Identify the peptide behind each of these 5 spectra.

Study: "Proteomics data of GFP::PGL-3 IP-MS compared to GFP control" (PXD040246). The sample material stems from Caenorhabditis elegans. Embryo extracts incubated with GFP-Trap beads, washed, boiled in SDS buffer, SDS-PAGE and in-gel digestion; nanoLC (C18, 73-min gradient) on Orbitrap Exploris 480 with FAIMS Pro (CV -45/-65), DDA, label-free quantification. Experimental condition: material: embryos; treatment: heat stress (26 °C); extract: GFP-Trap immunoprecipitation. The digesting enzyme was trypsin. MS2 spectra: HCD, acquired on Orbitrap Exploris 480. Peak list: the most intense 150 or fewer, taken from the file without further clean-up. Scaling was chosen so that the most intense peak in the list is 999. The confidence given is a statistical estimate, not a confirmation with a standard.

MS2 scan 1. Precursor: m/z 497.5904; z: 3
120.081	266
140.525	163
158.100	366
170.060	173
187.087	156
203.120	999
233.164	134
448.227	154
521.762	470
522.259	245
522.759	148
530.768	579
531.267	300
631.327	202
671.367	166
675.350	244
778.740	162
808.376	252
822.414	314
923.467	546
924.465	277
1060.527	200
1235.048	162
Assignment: MVSLHTFNLWSR - very likely, 90%
Formula: C68H103N19O17S
Taxon: Caenorhabditis elegans
Residues the ladder does not order: M1-L4, N8-L9, W10-R12
Fragment assignments: 120.08 (immonium F), 203.12 (a2), 448.23 (y3), 521.76 (y8-H2O^2), 522.26 (y8-H2O^2 iso1), 522.76 (y8-H2O^2 iso2), 530.77 (y8^2), 531.27 (y8^2 iso1), 675.35 (y5), 822.41 (y6), 923.47 (y7), 924.47 (y7 iso1), 1060.53 (y8)

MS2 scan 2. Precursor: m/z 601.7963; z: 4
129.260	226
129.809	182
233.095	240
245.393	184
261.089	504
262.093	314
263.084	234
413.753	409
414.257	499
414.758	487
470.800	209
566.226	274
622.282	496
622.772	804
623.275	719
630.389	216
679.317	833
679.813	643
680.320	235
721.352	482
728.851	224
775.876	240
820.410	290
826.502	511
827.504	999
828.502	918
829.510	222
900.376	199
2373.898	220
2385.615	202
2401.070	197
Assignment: M[Oxidation]M[Oxidation]HTRPEESLLVQVVSQMEK - very likely, 90%
Formula: C100H170N28O34S3
Residues the ladder does not order: M1-S9, S16-K20
Fragment assignments: 566.23 (b9^2), 622.28 (y5), 622.77 (b10^2), 623.28 (b10^2 iso1), 679.32 (b11^2), 679.81 (b11^2 iso1), 680.32 (b11^2 iso2), 721.35 (y6), 728.85 (b12^2), 820.41 (y7)

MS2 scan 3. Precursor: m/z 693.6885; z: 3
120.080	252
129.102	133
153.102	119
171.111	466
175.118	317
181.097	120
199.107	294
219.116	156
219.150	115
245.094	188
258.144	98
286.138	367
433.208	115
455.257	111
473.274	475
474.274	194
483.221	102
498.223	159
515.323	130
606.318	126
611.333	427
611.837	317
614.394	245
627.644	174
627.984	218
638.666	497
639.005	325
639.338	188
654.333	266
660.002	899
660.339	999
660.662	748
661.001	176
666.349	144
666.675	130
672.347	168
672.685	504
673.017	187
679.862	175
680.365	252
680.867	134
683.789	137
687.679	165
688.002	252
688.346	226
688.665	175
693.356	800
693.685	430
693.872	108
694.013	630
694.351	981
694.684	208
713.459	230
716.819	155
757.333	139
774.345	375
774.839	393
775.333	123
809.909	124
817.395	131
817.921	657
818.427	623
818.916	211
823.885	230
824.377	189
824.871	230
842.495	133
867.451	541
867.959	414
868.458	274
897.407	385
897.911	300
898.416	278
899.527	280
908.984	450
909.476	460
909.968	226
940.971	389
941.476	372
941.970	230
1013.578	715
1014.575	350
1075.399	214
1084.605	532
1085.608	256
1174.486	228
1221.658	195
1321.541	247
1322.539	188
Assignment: TPM[Oxidation]VFEHHANGEVVNLIR - near certain, 99%
Formula: C91H143N27O27S
Taxon: Caenorhabditis elegans
Residues the ladder does not order: F5-E6, N15-I17
Fragment assignments: 120.08 (immonium F), 171.11 (a2), 175.12 (y1), 181.10 (b2-H2O), 199.11 (b2), 245.09 (internal PM[Oxidation]), 286.14 (internal GEV), 498.22 (b8^2), 515.32 (y4), 611.33 (y11^2), 611.84 (y11^2 iso1), 614.39 (y5), 627.64 (y16^3), 627.98 (y16^3 iso1), 660.00 (y17^3), 660.34 (y17^3 iso1), 672.35 (parent-CH4SO^3), 679.86 (y12^2), 680.37 (y12^2 iso1), 680.87 (y12^2 iso2), 683.79 (b12^2), 687.68 (parent-H2O^3), 688.00 (parent-NH3^3), 693.69 (parent^3), 694.01 (parent^3 iso1), 694.35 (parent^3 iso2), 694.68 (parent^3 iso3), 713.46 (y6), 757.33 (internal PM[Oxidation]VFEH), 774.35 (b14-NH3^2), 774.84 (b14-NH3^2 iso1), 817.92 (y14^2), 818.43 (y14^2 iso1), 842.50 (y7), 867.45 (y15^2), 867.96 (y15^2 iso1), 868.46 (y15^2 iso2), 899.53 (y8), 940.97 (y16^2), 941.48 (y16^2 iso1), 941.97 (y16^2 iso2), 1013.58 (y9), 1014.58 (y9 iso1), 1084.61 (y10), 1085.61 (y10 iso1), 1221.66 (y11)

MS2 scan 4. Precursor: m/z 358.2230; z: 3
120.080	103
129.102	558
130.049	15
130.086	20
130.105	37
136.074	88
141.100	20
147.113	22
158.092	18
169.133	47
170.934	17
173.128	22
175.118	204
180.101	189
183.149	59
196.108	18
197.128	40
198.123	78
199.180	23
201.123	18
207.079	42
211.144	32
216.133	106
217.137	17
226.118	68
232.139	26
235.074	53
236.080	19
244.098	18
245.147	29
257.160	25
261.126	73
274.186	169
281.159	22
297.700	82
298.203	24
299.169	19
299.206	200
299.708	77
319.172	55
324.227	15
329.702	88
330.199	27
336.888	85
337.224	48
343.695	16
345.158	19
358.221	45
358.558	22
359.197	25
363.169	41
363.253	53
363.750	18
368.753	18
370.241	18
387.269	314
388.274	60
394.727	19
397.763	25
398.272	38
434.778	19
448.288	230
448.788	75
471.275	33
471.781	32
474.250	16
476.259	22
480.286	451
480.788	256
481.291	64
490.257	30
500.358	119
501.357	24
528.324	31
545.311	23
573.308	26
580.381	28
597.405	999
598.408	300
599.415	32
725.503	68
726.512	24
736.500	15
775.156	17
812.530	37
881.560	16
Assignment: IM[Oxidation]SKPIIVR - near certain, 99%
Formula: C48H89N13O12S
Taxon: Caenorhabditis elegans
Residues the ladder does not order: none
Fragment assignments: 158.09 (y1-NH3), 175.12 (y1), 183.15 (internal PI-CO), 197.13 (b2-CH4SO), 198.12 (internal SK-H2O), 207.08 (internal M[Oxidation]S-CO), 211.14 (internal PI), 216.13 (internal SK), 217.14 (internal SK iso1), 235.07 (internal M[Oxidation]S), 236.08 (internal M[Oxidation]S iso1), 257.16 (y2-NH3), 261.13 (b2), 274.19 (y2), 299.21 (y5^2), 299.71 (y5^2 iso1), 324.23 (internal PII), 336.89 (parent-CH4SO^3), 337.22 (parent-CH4SO^3 iso1), 343.70 (b6^2), 345.16 (internal M[Oxidation]SK-H2O), 358.22 (parent^3), 358.56 (parent^3 iso1), 363.17 (internal M[Oxidation]SK), 363.25 (y6^2), 370.24 (y3-NH3), 387.27 (y3), 388.27 (y3 iso1), 397.76 (y7-H2O^2), 448.29 (y8-CH4SO^2), 448.79 (y8-CH4SO^2 iso1), 480.29 (y8^2), 480.79 (y8^2 iso1), 481.29 (y8^2 iso2), 500.36 (y4), 501.36 (y4 iso1), 545.31 (a5), 573.31 (b5), 580.38 (y5-NH3), 597.41 (y5), 598.41 (y5 iso1), 599.42 (y5 iso2), 725.50 (y6), 726.51 (y6 iso1), 812.53 (y7)

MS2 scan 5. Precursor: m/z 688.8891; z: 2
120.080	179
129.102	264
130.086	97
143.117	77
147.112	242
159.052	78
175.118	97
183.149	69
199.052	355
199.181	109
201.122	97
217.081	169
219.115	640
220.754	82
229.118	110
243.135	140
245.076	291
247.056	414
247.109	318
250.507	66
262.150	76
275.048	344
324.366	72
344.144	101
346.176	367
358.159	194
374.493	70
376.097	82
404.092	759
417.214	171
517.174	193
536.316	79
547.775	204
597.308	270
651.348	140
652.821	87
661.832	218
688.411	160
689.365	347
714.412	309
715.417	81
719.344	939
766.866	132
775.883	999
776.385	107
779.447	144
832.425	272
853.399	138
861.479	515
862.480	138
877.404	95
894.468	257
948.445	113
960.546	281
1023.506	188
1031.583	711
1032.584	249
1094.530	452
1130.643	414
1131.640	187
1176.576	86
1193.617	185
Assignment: M[Oxidation]VVAVFPLIESR - very likely, 90%
Formula: C63H105N15O17S
Taxon: Caenorhabditis elegans
Residues the ladder does not order: M1-V2, P7-E10
Fragment assignments: 120.08 (immonium F), 175.12 (y1), 219.12 (a2), 247.11 (b2), 262.15 (y2), 346.18 (b3), 417.21 (b4), 714.41 (y6), 715.42 (y6 iso1), 861.48 (y7), 862.48 (y7 iso1), 960.55 (y8), 1031.58 (y9), 1032.58 (y9 iso1), 1130.64 (y10), 1131.64 (y10 iso1)